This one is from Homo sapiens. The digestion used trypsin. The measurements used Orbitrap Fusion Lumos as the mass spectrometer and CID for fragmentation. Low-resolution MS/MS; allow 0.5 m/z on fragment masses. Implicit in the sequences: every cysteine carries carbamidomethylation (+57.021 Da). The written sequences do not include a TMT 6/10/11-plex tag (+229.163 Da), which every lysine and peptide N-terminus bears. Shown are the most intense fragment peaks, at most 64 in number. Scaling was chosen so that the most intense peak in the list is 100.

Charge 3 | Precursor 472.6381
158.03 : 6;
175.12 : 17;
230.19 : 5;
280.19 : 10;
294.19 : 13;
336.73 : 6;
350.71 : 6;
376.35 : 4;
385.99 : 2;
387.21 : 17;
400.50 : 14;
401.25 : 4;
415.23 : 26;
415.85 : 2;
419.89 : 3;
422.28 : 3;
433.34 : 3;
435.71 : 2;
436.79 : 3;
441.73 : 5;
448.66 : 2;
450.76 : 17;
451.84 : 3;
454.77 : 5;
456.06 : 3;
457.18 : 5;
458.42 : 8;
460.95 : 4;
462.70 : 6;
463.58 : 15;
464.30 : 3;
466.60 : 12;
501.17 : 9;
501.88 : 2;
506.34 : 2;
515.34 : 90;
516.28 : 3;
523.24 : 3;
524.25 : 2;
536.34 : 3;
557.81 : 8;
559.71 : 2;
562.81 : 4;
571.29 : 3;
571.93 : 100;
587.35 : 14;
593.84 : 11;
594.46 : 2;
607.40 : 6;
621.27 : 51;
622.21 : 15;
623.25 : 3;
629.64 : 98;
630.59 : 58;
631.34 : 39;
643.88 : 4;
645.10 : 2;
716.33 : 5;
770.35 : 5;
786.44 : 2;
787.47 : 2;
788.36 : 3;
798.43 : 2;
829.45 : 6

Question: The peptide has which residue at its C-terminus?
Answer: Arginine, written R.

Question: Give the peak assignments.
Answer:
158.03: y1-NH3+
175.12: y1+
294.19: y5++ or b1++
387.21: y3+
415.23: y7++ or b3++
450.76: b4++
466.60: prec-H2O+++
515.34: b5++
571.93: b6++
587.35: y5+ or b1+
621.27: b7++
716.33: y6+

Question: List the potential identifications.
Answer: KIEAEIVR (firm)